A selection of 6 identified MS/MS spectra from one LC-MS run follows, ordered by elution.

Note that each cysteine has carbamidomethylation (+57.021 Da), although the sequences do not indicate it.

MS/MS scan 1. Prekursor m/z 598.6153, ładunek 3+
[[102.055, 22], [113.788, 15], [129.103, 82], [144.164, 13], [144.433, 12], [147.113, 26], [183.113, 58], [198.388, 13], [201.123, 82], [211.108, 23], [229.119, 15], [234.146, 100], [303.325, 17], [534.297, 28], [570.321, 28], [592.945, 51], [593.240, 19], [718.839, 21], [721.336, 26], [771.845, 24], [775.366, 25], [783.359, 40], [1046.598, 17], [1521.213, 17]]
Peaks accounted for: 147.113 = y1, 234.146 = y2, 593.240 = y5, 721.336 = y6, 718.839 = y12(2+), 783.359 = y13(2+), 229.119 = b2, 129.103 = y1-18, 211.108 = b2-18, 771.845 = b13-18(2+), 102.055 = a1, 201.123 = a2, 592.945 = prec-17(3+)
Sequence: EVETEKEEVKEDDSK
Reliability: 90%
Modifications: none | Formula: C73H120N18O34 | Precursor error: +1.5 ppm | Share of listed intensity explained: 69% | Backbone bonds with an ion: 6 of 14 | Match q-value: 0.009 | Order taken from the database: E1-V2, T4-V9, E11-D13

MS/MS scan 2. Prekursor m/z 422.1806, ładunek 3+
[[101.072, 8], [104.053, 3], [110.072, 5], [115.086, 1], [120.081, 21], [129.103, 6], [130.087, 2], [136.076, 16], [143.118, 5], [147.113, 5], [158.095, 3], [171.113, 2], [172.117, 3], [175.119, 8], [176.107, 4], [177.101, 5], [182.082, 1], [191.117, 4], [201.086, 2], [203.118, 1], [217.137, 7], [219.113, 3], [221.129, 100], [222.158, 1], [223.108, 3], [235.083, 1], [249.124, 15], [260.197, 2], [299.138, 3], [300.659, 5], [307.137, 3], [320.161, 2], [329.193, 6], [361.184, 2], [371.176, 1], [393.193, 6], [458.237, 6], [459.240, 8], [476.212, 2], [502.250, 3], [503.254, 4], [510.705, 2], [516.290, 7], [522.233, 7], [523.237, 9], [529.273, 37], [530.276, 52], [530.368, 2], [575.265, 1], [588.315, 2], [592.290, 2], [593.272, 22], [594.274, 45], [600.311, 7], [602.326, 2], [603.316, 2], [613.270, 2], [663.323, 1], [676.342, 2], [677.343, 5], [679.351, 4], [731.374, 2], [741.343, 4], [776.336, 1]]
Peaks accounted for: 175.119 = y1, 361.184 = y3, 476.212 = y4, 613.270 = y5, 307.137 = y5(2+), 776.336 = y6, 510.705 = y8(2+), 158.095 = y1-17, 217.137 = a2, 104.053 = M immonium, 110.072 = H immonium, 136.076 = Y immonium
Sequence: MIDEYHDGER
Reliability: 90%
Modifications: none | Formula: C52H77N15O20S | Precursor error: +0.8 ppm | Share of listed intensity explained: 11% | Backbone bonds with an ion: 6 of 9 | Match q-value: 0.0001 | Order taken from the database: M1-I2, D3-E4, G8-E9

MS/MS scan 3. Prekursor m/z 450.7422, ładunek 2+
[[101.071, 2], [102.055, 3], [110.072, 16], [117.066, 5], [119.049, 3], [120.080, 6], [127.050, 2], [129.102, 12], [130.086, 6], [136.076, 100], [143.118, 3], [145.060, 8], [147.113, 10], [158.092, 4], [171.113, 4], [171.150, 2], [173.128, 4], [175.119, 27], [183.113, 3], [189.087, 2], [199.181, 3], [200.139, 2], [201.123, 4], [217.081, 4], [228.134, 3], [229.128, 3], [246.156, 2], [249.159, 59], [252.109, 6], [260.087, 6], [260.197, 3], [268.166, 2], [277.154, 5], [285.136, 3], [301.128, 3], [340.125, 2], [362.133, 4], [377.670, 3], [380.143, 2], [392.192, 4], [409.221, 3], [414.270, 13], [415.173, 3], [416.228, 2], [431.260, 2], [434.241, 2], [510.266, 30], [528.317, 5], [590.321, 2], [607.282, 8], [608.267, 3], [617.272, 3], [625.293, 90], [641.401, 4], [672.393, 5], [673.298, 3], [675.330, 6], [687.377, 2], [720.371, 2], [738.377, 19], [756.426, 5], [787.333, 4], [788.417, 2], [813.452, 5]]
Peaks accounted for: 147.113 = y1, 260.197 = y2, 414.270 = y4, 528.317 = y5, 641.401 = y6, 756.426 = y7, 813.452 = y8, 145.060 = b2, 260.087 = b3, 129.102 = y1-18, 130.086 = y1-17, 127.050 = b2-18, 117.066 = a2
Sequence: SGDLNPGLK
Reliability: 90%
Modifications: none | Formula: C38H65N11O14 | Precursor error: -1.6 ppm | Share of listed intensity explained: 15% | Backbone bonds with an ion: 7 of 8 | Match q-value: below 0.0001 | Order taken from the database: P6-G7
Likely also present: YIDTYAR, 2+, precursor 451.22. Ions: 175.119 = y1, 246.156 = y2, 277.154 = b2, 409.221 = y3, 510.266 = y4, 625.293 = y5, 738.377 = y6

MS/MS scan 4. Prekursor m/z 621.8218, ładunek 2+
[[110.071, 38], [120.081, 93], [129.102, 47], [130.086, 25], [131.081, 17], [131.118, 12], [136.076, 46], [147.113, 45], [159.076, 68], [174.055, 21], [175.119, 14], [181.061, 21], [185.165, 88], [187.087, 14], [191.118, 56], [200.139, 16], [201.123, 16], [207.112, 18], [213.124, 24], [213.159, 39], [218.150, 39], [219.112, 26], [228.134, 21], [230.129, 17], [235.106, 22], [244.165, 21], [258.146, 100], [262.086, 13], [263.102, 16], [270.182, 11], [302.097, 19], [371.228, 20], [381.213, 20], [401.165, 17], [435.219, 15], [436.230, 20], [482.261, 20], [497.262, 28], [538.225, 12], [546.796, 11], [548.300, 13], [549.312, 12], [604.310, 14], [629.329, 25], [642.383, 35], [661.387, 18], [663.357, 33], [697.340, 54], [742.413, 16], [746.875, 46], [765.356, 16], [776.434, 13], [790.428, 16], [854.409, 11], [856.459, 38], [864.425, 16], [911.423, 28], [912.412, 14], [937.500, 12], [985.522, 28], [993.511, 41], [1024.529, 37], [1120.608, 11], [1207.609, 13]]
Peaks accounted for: 147.113 = y1, 435.219 = y4, 548.300 = y5, 661.387 = y6, 790.428 = y7, 937.500 = y8, 1024.529 = y9, 219.112 = b2, 129.102 = y1-18, 130.086 = y1-17, 191.118 = a2, 120.081 = F immonium
Sequence: AFSFELLNSSK
Reliability: 99%
Modifications: none | Formula: C57H87N13O18 | Precursor error: -0.1 ppm | Share of listed intensity explained: 23% | Backbone bonds with an ion: 7 of 10 | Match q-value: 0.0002 | Order taken from the database: A1-F2, N8-S10

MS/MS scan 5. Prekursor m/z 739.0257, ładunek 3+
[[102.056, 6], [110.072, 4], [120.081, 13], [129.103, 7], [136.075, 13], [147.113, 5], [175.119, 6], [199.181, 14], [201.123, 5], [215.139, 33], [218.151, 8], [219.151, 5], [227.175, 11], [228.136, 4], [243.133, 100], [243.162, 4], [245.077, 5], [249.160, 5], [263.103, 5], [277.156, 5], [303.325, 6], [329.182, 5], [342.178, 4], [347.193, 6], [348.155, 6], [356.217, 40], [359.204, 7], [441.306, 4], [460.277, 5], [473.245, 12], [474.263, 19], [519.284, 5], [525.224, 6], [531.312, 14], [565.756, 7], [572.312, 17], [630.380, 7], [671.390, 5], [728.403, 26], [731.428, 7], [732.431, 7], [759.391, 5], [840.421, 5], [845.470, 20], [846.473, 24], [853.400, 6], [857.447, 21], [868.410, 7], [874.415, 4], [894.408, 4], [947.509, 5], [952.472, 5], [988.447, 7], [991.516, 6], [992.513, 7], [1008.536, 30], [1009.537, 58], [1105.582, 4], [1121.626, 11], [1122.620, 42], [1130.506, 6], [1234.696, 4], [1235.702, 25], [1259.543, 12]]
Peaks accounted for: 175.119 = y1, 359.204 = y3, 473.245 = y4, 572.312 = y5, 671.390 = y6, 728.403 = y7, 857.447 = y8, 525.224 = b4, 868.410 = b7, 1130.506 = b9, 565.756 = b9(2+), 1259.543 = b10, 342.178 = y3-17, 840.421 = y8-17, 102.056 = E immonium, 110.072 = H immonium, 120.081 = F immonium
Sequence: ICNHPFVFDEVEGVVNPSR
Reliability: 99%
Modifications: only the fixed ones | Formula: C98H147N27O30S | Precursor error: +1.1 ppm | Share of listed intensity explained: 21% | Backbone bonds with an ion: 11 of 18 | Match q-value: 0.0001 | Order taken from the database: I1-H4, P5-V7, F8-D9, P17-S18

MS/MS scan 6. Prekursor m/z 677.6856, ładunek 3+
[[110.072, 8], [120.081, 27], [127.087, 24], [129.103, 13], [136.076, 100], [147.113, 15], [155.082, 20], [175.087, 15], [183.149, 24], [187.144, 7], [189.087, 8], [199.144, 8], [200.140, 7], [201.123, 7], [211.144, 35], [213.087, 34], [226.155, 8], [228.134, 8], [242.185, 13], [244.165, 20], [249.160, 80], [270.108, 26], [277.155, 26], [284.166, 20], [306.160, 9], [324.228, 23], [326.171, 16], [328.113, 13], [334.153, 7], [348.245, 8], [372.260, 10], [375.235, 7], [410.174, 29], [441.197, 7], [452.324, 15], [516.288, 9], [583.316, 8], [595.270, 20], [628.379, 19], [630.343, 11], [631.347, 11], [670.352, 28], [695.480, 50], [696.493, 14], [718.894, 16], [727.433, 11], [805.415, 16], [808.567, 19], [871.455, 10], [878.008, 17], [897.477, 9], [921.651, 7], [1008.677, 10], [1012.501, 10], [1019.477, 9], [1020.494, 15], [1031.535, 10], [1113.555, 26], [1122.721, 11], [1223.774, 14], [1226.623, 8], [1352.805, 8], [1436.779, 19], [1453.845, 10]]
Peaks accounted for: 147.113 = y1, 583.316 = y5, 670.352 = y6, 897.477 = y8, 1012.501 = y9, 1113.555 = y10, 1226.623 = y11, 1436.779 = y13, 718.894 = y13(2+), 155.082 = b2, 270.108 = b3, 595.270 = b6, 805.415 = b8, 129.103 = y1-18, 127.087 = a2, 324.228 = internal IPL, 326.171 = internal PDI, 328.113 = internal DPD, 441.197 = internal DPDI, 110.072 = H immonium
Sequence: GPDPDIPLITDNLSGIEHK
Reliability: 99%
Modifications: none | Formula: C89H143N23O31 | Precursor error: +1.4 ppm | Share of listed intensity explained: 29% | Backbone bonds with an ion: 10 of 18 | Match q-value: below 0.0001 | Order taken from the database: G1-P2, P4-I6, P7-L8, N12-L13, G15-H18

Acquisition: Proteolysis was carried out with trypsin. Note that fragmentation was by HCD.